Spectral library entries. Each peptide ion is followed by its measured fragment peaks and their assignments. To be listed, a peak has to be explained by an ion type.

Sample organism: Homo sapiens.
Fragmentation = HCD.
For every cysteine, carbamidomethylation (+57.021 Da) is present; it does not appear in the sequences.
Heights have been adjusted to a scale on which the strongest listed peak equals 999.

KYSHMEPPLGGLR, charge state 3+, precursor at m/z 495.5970
110.072 109 immonium H
136.076 42 immonium Y
158.093 24 y1-NH3
175.120 107 y1
183.150 67 int. PL-CO
195.113 25 int. PP
197.104 20 int. SH-CO
209.091 20 int. EP-H2O
211.144 34 int. PL
225.099 111 int. SH
227.103 44 int. EP
228.135 19 int. LGG
233.096 20 int. ME-CO
250.120 26 b4-NH3++
258.633 43 b4++
261.091 38 int. ME
269.108 56 int. HM
288.204 39 y2
306.696 312 y6++
315.639 24 b5-NH3++
324.154 45 b5++
345.225 34 y3
355.223 941 y7++
356.139 69 int. SHM
358.144 58 int. MEP
370.153 34 int. YSH-H2O
379.668 21 b6-H2O++
380.165 68 b6-NH3++
385.221 48 y4-NH3
388.162 84 int. YSH
388.674 131 b6++
398.149 62 int. HME
402.247 545 y4
428.195 25 b7-H2O++
428.688 151 b7-NH3++
437.201 260 b7++
438.273 19 int. PLGGL
485.182 114 int. SHME
485.728 79 b8++
488.263 28 a4
498.244 21 b4-H2O
499.232 113 b4-NH3
515.332 358 y5
516.258 338 b4
519.203 34 int. YSHM
553.797 30 y10++
595.363 43 y6-NH3
612.385 999 y6
630.275 36 b5-NH3
647.299 101 b5
678.843 21 y12++
692.418 47 y7-NH3
709.438 834 y7
748.347 66 a6
758.330 56 b6-H2O
759.318 66 b6-NH3
776.339 213 b6
820.466 49 y8-H2O
838.479 81 y8
873.391 33 b7
969.518 41 y9
Probability: 99%

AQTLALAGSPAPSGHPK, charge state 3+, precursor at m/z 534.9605
110.072 31 immonium H
129.103 40 y1-H2O
130.088 13 y1-NH3
141.103 186 int. PA-CO
145.062 19 int. GS
147.114 16 y1
157.097 15 int. SP-CO
157.134 136 int. LA-CO
167.082 19 int. SP-H2O
169.098 150 int. PA
183.077 267 b2-NH3
185.092 30 int. SP
185.129 159 int. LA
187.145 169 int. TL-CO
197.130 19 int. TL-H2O
200.104 291 b2
215.140 192 int. TL
226.156 41 y2-H2O
235.121 19 int. HP
244.167 225 y2
256.167 21 int. ALA
268.166 98 int. TLA-H2O
282.119 23 int. SGH
283.142 144 b3-H2O
284.123 30 b3-NH3
286.177 198 int. TLA
301.151 107 b3
311.670 187 y6++
379.173 373 int. PSGH
395.719 34 y8++
397.210 48 b4-NH3
476.227 29 int. PSGHP
525.278 115 y5
547.266 224 int. PAPSGH
580.348 81 b6-H2O
598.360 35 b6
604.318 30 y6-H2O
622.334 999 y6
693.372 125 y7
708.404 31 b8-H2O
790.427 455 y8
795.435 82 b9-H2O
934.477 184 y10
987.496 31 y11-H2O
1005.516 109 y11
Probability: 99%

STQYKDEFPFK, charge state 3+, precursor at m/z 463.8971
120.081 591 immonium F
129.103 699 y1-H2O
130.087 247 y1-NH3
136.076 152 immonium Y
147.113 361 y1
161.093 425 a2
171.077 148 b2-H2O
189.088 281 b2
196.121 86 y3++
212.104 51 int. TQ-H2O
217.134 225 int. FP-CO
230.114 118 int. TQ
245.130 186 int. FP
264.135 84 int. QY-CO
276.172 56 y2-H2O
292.130 34 int. QY
292.166 79 int. YK
294.182 305 y2
299.137 82 b3-H2O
373.225 54 y3-H2O
391.235 999 y3
407.193 39 int. YKD
447.223 47 y7-NH3++
455.739 140 y7++
457.892 69 parent-H2O+++
537.271 214 y8++
538.306 313 y4
592.295 486 y9-H2O++
592.791 805 y9-NH3++
601.299 66 y9++
649.340 55 y5-H2O
651.825 97 y10++
667.348 156 y5
764.365 34 y6-H2O
782.374 487 y6
852.379 90 b7
910.475 279 y7
1073.535 133 y8
Probability: 99%

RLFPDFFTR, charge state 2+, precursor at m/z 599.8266
112.087 212 immonium R-NH3
120.081 999 immonium F
157.108 143 y1-H2O
158.092 199 y1-NH3
175.119 565 y1
213.087 85 int. PD
221.128 37 int. FT-CO
242.197 49 a2
249.123 43 int. FT
253.165 162 b2-NH3
259.139 139 y2-NH3
267.149 53 int. FF-CO
270.192 46 b2
276.166 55 y2
295.143 86 int. FF
360.155 91 int. FPD
389.265 72 a3
391.695 42 y6++
400.234 50 b3-NH3
406.208 46 y3-NH3
417.260 102 b3
423.236 31 y3
570.302 621 y4
590.814 47 parent-H2O++
591.307 307 parent-NH3++
612.313 210 b5-NH3
629.339 647 b5
685.329 48 y5
748.410 37 a6
759.378 60 b6-NH3
776.407 194 b6
782.382 237 y6
895.483 114 a7
906.449 35 b7-NH3
923.477 78 b7
929.452 170 y7
996.523 56 a8
1024.525 31 b8
1025.513 18 y8-NH3
1042.534 138 y8
Probability: 99%

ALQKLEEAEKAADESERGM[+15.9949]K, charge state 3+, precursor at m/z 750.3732
129.102 999 y1-H2O
147.113 129 y1
157.133 636 a2
185.128 309 b2
312.118 70 int. EEA-H2O
313.186 214 b3
330.130 87 int. EEA
370.244 72 int. LQK
441.281 111 b4
526.372 77 a5
554.364 168 b5
555.248 75 y10++
587.294 88 y11-CH4SO++
597.330 88 b11-H2O++
606.334 106 b11++
619.296 147 y11++
641.852 78 b12++
659.347 106 y6-CH4SO
683.407 176 b6
687.334 87 y13-CH4SO++
719.333 94 y13++
719.832 94 y13++ 13C
723.343 198 y6
726.695 64 y19+++
729.038 220 parent-CH4SO+++
783.855 135 y14++
788.388 155 y7-CH4SO
812.451 74 b7
816.382 179 y15-CH4SO++
848.378 209 y15++
852.388 234 y7
872.921 416 y16-CH4SO++
883.487 69 b8
895.910 78 y16-H2O++
903.416 245 y8-CH4SO
904.920 561 y16++
936.966 278 y17-CH4SO++
967.411 341 y8
968.965 367 y17++
974.452 330 y9-CH4SO
1012.528 139 b9
1024.483 144 y18-NH3++
1032.995 114 y18++
1038.451 513 y9
1045.491 413 y10-CH4SO
1109.490 424 y10
1173.583 106 y11-CH4SO
1237.578 124 y11
1437.648 68 y13
Probability: 99%